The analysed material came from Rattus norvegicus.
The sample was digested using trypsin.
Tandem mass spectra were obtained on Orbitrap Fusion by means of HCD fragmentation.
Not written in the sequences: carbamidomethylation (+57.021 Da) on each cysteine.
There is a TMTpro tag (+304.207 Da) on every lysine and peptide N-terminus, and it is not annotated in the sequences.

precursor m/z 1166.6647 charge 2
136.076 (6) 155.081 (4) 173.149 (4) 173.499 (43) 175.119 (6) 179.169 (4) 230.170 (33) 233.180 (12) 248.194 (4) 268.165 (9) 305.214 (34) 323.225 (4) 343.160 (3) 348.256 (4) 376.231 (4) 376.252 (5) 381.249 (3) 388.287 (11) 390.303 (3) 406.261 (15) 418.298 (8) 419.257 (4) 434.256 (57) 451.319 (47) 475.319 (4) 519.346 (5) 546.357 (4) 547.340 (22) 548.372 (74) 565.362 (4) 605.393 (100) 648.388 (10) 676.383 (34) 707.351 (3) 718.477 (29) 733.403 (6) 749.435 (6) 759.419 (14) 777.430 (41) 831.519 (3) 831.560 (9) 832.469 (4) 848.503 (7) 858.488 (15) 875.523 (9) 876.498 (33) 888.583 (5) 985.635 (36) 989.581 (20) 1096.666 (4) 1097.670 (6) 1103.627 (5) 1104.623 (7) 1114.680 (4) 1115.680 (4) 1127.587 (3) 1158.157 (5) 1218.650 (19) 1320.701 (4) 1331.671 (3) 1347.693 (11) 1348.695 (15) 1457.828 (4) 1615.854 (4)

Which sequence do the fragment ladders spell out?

With m/z 1166.6647 and charge 2+, the precursor has a neutral mass of 2331.315 Da.

y series from the C-terminal end, starting value H2O + H+ (19.018):
y1 451.319: +432.301 = K(+304.21)
y2 548.372: +97.053 = P
y3 605.393: +57.021 = G
y4 718.477: +113.084 = L/I
y5 831.560: +113.083 = L/I
y6 888.583: +57.023 = G
y7 985.635: +97.052 = P
y8 1114.680: +129.045 = E
Whole peptide (MH+) minus the last y ion: 1217.64 = an unread stretch

b fragments, read from the N-terminus, starting with one proton (1.007):
b1 434.256: +433.249 = E with the terminal +304.21
b2 547.340: +113.084 = L/I
b3 676.383: +129.043 = E
b4 777.430: +101.047 = T
b5 876.498: +99.068 = V
b6 989.581: +113.083 = L/I
b7 1103.627: +114.046 = N
b8 1218.650: +115.023 = D
b9 1347.693: +129.043 = E

matched_peptide = ELETVLNDEPGLLGPK; calculated_mass = 2331.318 Da. The steps do not tell L from I, so the letters chosen there are not shown by the ladders.

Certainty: secure, 99%
Ion assignments: 155.081 int PG; 268.165 int PGL; 305.214 whole tag; 343.160 int LND; 381.249 int PGLL; 406.261 a1; 434.256 b1; 451.319 y1; 519.346 a2; 547.340 b2; 548.372 y2; 605.393 y3; 648.388 a3; 676.383 b3; 718.477 y4; 749.435 a4; 759.419 b4-H2O; 777.430 b4; 831.560 y5; 848.503 a5; 858.488 b5-H2O; 876.498 b5; 888.583 y6; 985.635 y7; 989.581 b6; 1096.666 y8-H2O; 1103.627 b7; 1114.680 y8; 1115.680 y8 isotope; 1158.157 prec-NH3^2; 1218.650 b8; 1347.693 b9; 1348.695 b9 isotope